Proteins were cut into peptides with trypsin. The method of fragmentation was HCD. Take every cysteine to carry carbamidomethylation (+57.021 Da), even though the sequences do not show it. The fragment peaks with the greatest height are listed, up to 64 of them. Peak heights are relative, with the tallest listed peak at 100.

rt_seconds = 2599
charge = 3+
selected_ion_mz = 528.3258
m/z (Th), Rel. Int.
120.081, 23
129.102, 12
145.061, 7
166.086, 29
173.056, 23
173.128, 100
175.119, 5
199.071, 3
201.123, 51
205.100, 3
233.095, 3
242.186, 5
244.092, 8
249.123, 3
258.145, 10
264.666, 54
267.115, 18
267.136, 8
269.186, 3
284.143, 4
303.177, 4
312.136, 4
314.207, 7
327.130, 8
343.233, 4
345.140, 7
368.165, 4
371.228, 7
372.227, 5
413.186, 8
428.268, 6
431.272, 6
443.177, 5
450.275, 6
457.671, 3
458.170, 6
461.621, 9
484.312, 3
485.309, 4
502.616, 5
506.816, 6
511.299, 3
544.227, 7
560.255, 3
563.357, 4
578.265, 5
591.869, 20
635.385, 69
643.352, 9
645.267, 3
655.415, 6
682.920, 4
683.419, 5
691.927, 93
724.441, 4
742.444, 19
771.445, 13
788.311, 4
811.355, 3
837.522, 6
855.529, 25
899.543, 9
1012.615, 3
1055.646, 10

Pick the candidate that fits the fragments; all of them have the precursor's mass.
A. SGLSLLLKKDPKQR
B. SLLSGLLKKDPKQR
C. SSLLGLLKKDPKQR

Pick B, SLLSGLLKKDPKQR.

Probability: 99%
What each peak is:
145.061: internal SG
173.128: a2
175.119: y1
201.123: b2
242.186: internal LK
258.145: internal LSG
264.666: y4²⁺
303.177: y2
314.207: b3
371.228: internal LLSG
372.227: internal KKD
431.272: y3
450.275: y7²⁺
461.621: y12³⁺
485.309: internal LKKD
506.816: y8²⁺
511.299: y4-NH3
563.357: y9²⁺
591.869: y10²⁺
635.385: y11²⁺
643.352: y5
682.920: y12-H2O²⁺
683.419: y12-NH3²⁺
691.927: y12²⁺
771.445: y6
899.543: y7
1055.646: b10